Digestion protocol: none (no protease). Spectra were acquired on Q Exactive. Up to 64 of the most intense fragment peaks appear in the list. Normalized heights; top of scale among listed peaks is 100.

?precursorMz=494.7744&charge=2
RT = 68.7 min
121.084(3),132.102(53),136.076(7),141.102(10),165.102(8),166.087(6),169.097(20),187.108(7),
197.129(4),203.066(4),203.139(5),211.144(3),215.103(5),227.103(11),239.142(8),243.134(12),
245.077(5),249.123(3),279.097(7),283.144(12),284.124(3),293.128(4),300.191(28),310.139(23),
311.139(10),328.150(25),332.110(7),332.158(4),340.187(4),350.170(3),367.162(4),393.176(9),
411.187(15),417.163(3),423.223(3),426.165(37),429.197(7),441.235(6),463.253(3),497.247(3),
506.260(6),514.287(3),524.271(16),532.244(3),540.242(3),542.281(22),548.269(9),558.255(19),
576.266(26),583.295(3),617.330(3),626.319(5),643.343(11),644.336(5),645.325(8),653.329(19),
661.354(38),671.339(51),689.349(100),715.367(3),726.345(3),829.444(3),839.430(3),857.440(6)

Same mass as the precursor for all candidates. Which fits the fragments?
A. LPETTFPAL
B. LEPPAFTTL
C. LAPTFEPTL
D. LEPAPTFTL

(A)

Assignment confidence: firm, 99%
What each peak is: {"b_6": 689.349, "y_1": 132.102, "b_6-H2O": 671.339, "a_6": 661.354, "y_3": 300.191, "internal PETTF": 576.266, "internal PET": 328.150, "internal PET-H2O": 310.139, "b_5": 542.281, "b_5-H2O": 524.271, "internal PETT": 429.197, "b_8": 857.440, "b_4": 441.235, "y_2": 203.139, "internal TTF-H2O": 332.158, "b_3": 340.187, "b_4-H2O": 423.223, "a_8": 829.444, "b_2": 211.144, "b_8-H2O": 839.430, "a_5": 514.287, "internal TTF": 350.170}